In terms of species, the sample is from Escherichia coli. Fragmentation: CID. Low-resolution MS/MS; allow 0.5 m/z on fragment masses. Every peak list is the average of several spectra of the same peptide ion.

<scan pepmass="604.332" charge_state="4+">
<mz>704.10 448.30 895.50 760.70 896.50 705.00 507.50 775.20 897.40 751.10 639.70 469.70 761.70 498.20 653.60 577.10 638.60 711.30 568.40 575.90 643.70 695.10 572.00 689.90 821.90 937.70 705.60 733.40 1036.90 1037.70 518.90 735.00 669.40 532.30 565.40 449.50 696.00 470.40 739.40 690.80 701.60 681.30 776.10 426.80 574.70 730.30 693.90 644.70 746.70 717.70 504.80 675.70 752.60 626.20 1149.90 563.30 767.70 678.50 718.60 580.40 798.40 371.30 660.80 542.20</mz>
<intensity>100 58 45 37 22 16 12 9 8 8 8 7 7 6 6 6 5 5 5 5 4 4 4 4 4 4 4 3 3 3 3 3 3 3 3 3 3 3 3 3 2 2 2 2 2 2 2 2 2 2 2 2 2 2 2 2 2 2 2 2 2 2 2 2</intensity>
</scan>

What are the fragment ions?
[(448.30, "y_8^2"), (498.20, "y_4"), (669.40, "y_6"), (689.90, "y_12^2"), (704.10, "b_12^2"), (739.40, "y_13^2"), (760.70, "b_13^2"), (798.40, "y_7"), (895.50, "y_8"), (896.50, "y_8 isotope")]

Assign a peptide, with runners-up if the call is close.
TIEQRPLVVLQEIPEGNFFGK
Confidence: high, 99%
Next best: n/a

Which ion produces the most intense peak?
You are looking at b_12^2 at m/z 704.10, which corresponds to the first 12 residues (TIEQRPLVVLQE), charge 2+.

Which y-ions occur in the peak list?
y4, y6, y7, y8, y12 and y13.

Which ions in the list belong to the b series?
b12 and b13.